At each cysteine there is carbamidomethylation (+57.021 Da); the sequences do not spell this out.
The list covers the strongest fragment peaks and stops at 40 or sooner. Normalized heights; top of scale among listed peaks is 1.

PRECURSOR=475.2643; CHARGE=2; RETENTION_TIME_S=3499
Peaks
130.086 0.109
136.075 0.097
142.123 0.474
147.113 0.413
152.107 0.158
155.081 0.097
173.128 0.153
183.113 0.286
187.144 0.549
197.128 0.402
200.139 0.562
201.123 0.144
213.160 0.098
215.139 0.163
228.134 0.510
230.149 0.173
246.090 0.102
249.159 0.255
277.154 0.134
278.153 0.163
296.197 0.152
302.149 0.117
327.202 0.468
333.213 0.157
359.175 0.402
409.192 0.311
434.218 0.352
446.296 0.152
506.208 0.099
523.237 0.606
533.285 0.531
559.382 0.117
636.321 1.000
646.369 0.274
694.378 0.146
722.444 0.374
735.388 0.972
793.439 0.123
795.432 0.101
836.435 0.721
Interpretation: LTVLNMMK
Match confidence: 0.99
Modified residues: none | Elemental formula: C41H76N10O11S2 | Protein match: Titin (Ttn, A2ASS6) | Protein positions: 2595-2602 | Species: Mus musculus | Precursor neutral mass: 948.514 Da | Stretches of unproven order: none
Marked peaks:
y1-NH3: 130.086
y1: 147.113
int(TV-CO): 173.128
int(TV-H2O): 183.113
a2: 187.144
b2-H2O: 197.128
int(TV): 201.123
int(VL): 213.160
b2: 215.139
int(NM): 246.090
y2: 278.153
b3-H2O: 296.197
int(VLN): 327.202
int(LNM): 359.175
y3: 409.192
y4-NH3: 506.208
y4: 523.237
y5: 636.321
y6: 735.388
y7: 836.435
Looks chimeric with: NLYIISVK [z=2] - b2 228.134, y3 333.213, y4 446.296, y5 559.382, y6 722.444

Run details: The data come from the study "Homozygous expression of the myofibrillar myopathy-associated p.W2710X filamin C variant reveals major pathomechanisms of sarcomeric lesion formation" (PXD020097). Source organism: Mus musculus. The proteins had been digested by trypsin. The instrument in this experiment was Q Exactive.